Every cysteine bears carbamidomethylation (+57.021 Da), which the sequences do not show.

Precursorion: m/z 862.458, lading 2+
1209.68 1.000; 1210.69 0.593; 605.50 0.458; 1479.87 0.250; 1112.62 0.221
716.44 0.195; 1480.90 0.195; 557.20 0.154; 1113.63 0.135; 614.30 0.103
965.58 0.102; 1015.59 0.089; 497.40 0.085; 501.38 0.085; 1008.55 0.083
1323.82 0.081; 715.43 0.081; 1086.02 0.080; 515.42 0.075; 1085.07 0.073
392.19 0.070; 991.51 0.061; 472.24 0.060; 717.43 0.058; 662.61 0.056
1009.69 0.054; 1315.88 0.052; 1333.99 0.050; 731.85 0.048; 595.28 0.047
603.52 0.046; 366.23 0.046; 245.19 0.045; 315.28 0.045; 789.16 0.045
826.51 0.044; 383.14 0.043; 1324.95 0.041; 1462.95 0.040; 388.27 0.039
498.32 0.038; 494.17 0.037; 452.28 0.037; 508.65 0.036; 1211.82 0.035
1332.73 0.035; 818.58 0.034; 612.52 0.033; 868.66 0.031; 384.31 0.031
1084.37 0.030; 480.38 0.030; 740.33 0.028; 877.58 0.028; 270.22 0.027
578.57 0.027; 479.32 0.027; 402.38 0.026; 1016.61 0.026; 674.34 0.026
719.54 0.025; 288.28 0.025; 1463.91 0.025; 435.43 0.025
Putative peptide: SLSLNPPPAMPKVFPE
Confidence in the match: very high
Modifications: none
Elemental formula: C80H126N18O22S
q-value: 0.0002
From protein: Protein app1 (app1, Q9P7E8)
Position in protein: 479-494
Protein's organism: Schizosaccharomyces pombe
Order taken from the database: S1-S3, P8-A9, P11-V13, P15-E16
Interpreted peaks:
245.19	y2
270.22	b3-18
288.28	b3
392.19	y3
497.40	b5-18
515.42	b5
557.20	y10^2+
595.28	b6-17
605.50	y11^2+
612.52	b6
716.44	y6
717.43	y6 13C
877.58	b9
991.51	b10-17
1008.55	b10
1009.69	b10 13C
1015.59	y9
1016.61	y9 13C
1112.62	y10
1113.63	y10 13C
1209.68	y11
1210.69	y11 13C
1315.88	b13-17
1323.82	y12
1324.95	y12 13C
1332.73	b13
1462.95	b14-17
1463.91	b14-17 13C
1479.87	b14
1480.90	b14 13C

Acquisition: The specimen is from Schizosaccharomyces pombe OY26. Experimental condition: strain: oy26; material: whole cell lysate; extract: in-gel digest with GluC. Proteins were proteolysed with Glu-C. Instrument: LTQ Orbitrap Elite (fragmentation by CID). Fragment tolerance: 0.5 m/z.